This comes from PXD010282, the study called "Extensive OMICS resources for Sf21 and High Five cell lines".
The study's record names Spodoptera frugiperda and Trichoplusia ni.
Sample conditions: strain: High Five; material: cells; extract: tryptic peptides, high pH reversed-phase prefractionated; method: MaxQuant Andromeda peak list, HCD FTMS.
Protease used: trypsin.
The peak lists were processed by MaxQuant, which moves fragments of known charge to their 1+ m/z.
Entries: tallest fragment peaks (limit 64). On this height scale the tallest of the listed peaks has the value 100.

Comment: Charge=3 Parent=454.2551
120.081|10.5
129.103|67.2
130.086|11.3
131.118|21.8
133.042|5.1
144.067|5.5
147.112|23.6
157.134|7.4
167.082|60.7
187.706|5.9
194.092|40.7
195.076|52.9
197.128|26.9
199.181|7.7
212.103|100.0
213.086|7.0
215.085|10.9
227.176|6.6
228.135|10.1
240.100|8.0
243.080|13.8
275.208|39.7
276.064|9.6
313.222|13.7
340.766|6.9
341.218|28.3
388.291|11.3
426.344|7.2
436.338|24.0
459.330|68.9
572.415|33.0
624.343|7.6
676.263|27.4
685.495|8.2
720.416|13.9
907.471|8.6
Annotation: y1-H2O = 129.103, y1-NH3 = 130.086, immonium C(cam) = 133.042, y1 = 147.112, y2 = 275.208, internal AIK = 313.222, y3 = 388.291, y4 = 459.330, y5 = 572.415, y11++ = 624.343, b6 = 676.263, y6 = 685.495
Putative peptide: LC(+57.02)DTGELIAIKK, 0.99
Elemental formula: C59H105N15O19S
Theoretical neutral mass: 1359.7432 Da
Intensity explained: 39%
Cleavages seen: 7 of 11
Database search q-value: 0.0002
Order not fixed by the main ion series: C2-E6